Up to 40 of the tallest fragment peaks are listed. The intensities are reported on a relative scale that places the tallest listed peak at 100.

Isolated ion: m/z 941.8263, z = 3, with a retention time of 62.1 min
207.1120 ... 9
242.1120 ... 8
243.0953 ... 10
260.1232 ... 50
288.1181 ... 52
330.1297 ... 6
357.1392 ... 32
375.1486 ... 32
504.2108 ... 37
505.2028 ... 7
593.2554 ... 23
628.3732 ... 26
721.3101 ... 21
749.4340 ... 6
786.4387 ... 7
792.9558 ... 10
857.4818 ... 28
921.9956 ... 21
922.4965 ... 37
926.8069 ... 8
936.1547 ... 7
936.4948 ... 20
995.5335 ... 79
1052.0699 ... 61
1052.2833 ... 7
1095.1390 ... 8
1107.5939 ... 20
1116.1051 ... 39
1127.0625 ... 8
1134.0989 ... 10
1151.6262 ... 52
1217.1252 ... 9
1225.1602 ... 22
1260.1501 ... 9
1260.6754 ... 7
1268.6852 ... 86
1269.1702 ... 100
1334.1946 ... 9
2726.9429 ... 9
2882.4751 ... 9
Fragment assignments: 242.11 -> int PGS | 260.12 -> a2 | 288.12 -> b2 | 357.14 -> b3-H2O | 375.15 -> b3 | 504.21 -> b4-H2O | 593.26 -> b5 | 628.37 -> y6 | 721.31 -> b6 | 749.43 -> y13++ | 792.96 -> y14++ | 857.48 -> y15++ | 922.00 -> y16++ | 922.50 -> y16++ isotope | 936.15 -> parent-NH3+++ | 936.49 -> parent-NH3+++ isotope | 995.53 -> y17++ | 1052.07 -> y18++ | 1107.59 -> y19-NH3++ | 1116.11 -> y19++ | 1151.63 -> y20++ | 1225.16 -> y21++ | 1260.15 -> y22-NH3++ | 1268.69 -> y22++
Likeliest peptide: [Carbamidomethyl]-TESFAQLFEESLKEIETRPGSIVR
Posterior probability: 30%
Competing matches: TE[Carbamidomethyl]SFAQLFEESLKEIETRPGSIVR (prob. 5%)
Positional isomers that this scan does not fully resolve.
Measured neutral mass: 2822.457 Da

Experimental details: Experimental condition: method: data-dependent acquisition. The digesting enzyme was trypsin. These are HCD spectra.